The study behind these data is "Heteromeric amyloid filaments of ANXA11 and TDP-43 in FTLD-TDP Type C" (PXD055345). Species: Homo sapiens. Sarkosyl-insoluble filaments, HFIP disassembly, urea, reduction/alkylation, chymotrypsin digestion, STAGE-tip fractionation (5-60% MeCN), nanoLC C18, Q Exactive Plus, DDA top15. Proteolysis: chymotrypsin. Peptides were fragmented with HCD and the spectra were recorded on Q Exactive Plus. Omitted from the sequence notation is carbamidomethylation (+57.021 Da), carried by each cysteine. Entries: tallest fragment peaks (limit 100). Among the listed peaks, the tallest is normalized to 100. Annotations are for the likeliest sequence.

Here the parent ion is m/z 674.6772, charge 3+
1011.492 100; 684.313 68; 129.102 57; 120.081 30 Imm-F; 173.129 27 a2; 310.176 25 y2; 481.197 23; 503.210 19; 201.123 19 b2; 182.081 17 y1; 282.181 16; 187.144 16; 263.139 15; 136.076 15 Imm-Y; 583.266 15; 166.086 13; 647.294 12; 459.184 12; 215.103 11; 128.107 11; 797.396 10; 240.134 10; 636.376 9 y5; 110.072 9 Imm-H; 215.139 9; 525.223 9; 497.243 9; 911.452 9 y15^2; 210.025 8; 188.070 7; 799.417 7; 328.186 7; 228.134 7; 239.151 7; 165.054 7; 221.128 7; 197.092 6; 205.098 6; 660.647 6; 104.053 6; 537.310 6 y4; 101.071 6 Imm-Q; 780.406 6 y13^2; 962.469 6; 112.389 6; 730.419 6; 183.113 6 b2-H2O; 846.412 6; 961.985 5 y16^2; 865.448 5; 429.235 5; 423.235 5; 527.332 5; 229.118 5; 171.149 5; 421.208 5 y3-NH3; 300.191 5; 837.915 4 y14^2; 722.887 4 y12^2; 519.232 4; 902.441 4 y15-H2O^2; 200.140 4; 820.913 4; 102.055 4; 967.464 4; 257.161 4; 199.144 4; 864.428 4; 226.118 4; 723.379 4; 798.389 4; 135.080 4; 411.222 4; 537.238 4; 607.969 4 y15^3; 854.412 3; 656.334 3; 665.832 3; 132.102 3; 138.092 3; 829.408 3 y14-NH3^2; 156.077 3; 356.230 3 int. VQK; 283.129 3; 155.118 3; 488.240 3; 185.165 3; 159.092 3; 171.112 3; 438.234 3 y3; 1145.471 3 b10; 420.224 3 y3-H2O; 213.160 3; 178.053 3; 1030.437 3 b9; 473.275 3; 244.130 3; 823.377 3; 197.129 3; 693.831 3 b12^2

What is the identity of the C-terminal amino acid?
That is tyrosine (Y).

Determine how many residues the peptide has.
The peptide has 17 residues.

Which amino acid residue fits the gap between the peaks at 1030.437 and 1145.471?
The residue mass of aspartate (D) is 115.027, which matches the gap of 115.034.

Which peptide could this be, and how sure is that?
VTFDDHDTVDKIVVQKY
Estimated probability: 0.99